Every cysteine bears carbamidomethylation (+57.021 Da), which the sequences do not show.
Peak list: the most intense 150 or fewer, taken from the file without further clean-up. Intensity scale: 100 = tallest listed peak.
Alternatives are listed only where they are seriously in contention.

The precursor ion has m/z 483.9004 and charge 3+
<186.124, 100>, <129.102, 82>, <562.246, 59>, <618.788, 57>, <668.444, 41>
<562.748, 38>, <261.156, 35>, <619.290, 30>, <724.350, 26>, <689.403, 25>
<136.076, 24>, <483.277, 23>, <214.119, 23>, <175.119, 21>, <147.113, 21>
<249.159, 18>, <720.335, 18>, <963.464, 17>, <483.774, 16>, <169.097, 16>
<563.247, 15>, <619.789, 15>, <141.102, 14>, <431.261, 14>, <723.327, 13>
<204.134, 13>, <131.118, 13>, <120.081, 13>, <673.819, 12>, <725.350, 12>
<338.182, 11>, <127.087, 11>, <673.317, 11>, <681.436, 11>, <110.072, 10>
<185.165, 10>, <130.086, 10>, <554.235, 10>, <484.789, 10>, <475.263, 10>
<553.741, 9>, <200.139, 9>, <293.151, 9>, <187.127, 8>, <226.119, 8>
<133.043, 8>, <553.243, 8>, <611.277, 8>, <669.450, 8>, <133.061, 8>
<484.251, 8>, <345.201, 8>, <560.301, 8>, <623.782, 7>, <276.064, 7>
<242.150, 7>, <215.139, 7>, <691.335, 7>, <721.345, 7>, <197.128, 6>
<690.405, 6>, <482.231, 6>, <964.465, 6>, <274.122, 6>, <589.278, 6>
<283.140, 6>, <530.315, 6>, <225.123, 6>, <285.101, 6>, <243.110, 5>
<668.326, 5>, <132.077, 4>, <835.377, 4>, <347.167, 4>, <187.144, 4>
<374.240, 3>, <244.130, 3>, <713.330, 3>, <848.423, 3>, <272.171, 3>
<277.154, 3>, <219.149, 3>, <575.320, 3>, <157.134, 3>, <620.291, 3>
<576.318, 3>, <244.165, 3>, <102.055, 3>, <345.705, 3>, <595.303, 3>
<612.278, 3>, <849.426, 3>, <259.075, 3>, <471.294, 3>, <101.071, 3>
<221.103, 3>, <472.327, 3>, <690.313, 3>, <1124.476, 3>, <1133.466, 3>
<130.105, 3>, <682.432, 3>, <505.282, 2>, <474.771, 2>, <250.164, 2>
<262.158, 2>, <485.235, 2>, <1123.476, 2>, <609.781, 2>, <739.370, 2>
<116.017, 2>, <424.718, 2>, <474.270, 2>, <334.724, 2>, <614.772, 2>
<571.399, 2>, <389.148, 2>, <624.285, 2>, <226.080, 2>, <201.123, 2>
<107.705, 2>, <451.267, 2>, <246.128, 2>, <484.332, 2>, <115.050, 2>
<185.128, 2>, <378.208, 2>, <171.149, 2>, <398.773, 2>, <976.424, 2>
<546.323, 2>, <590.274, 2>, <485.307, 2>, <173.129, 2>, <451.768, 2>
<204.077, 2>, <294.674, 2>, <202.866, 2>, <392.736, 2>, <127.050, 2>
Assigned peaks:
* 102.055 = imm. E
* 115.050 = GG internal
* 129.102 = y1-H2O
* 130.086 = y1-NH3
* 130.105 = y1-H2O isotope
* 133.043 = imm. C(cam)
* 147.113 = y1
* 186.124 = a2
* 187.127 = a2 isotope
* 204.134 = y2
* 214.119 = b2
* 244.130 = y3-NH3
* 246.128 = IC-CO internal
* 261.156 = y3
* 262.158 = y3 isotope
* 274.122 = IC internal
* 276.064 = CD internal
* 374.240 = y4
* 389.148 = ICD internal
* 424.718 = y8^2
* 431.261 = y5
* 482.231 = y9^2
* 553.243 = y10-H2O^2
* 553.741 = y10-H2O^2 isotope
* 560.301 = y6
* 562.246 = y10^2
* 562.748 = y10^2 isotope
* 563.247 = y10^2 2nd isotope
* 609.781 = y11-H2O^2
* 614.772 = b11-H2O^2
* 618.788 = y11^2
* 619.290 = y11^2 isotope
* 619.789 = y11^2 2nd isotope
* 620.291 = y11^2 3rd isotope
* 623.782 = b11^2
* 624.285 = b11^2 isotope
* 668.326 = y12^2
* 713.330 = b6-NH3
* 720.335 = y7
* 721.345 = y7 isotope
* 725.350 = p^2
* 848.423 = y8
* 849.426 = y8 isotope
* 963.464 = y9
* 964.465 = y9 isotope
* 1123.476 = y10
* 1124.476 = y10 isotope
Ranking:
  NVICDKCEGIGGK (99%)
Modifications: only the fixed ones; Formula: C58H100N18O21S2; Precursor mass error: +2.9 ppm; Intensity explained: 52%; Cleavages seen: 12 of 12; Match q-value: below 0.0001; Source protein: Uncharacterized protein (A0A7M7T8T3); Position in protein: 133-145; Taxon: Nasonia vitripennis; Neutral mass: 1448.679 Da

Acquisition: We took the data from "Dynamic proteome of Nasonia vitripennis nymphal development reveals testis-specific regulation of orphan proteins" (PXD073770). The sample material stems from Nasonia vitripennis. Proteins were subjected to digestion with trypsin. These spectra were measured on Q Exactive HF.